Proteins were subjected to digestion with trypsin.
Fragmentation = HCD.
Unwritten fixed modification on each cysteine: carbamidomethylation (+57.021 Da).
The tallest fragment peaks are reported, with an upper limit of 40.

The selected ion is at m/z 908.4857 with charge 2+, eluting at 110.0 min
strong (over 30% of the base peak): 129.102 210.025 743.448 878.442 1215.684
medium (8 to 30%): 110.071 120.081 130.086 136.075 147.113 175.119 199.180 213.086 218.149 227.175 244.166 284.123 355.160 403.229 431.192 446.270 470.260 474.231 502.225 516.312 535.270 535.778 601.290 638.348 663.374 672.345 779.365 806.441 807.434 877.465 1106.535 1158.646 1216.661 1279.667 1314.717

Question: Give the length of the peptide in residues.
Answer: Residue count: 19.

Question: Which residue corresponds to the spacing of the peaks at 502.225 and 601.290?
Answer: Gap of 99.065 observed, consistent with residue mass 99.068 for valine (V).

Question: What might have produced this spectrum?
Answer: APDAFVGPALAPAPAPEPK
Match probability: 0.99
Alternatives: none

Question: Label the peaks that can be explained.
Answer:
| m/z | ion |
|---|---|
| 147.113 | y1 |
| 244.166 | y2 |
| 470.260 | y4 |
| 638.348 | y6 |
| 806.441 | y8 |
| 877.465 | y9 |
| 1158.646 | y12 |
| 1215.684 | y13 |
| 1314.717 | y14 |
| 284.123 | b3 |
| 355.160 | b4 |
| 502.225 | b5 |
| 601.290 | b6 |
| 129.102 | y1-18 |
| 130.086 | y1-17 |
| 474.231 | a5 |
| 431.192 | int. PDAF |
| 120.081 | imm. F |

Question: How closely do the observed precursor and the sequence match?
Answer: The calculated m/z equals 908.4856; accordingly, the error equals +0.1 ppm.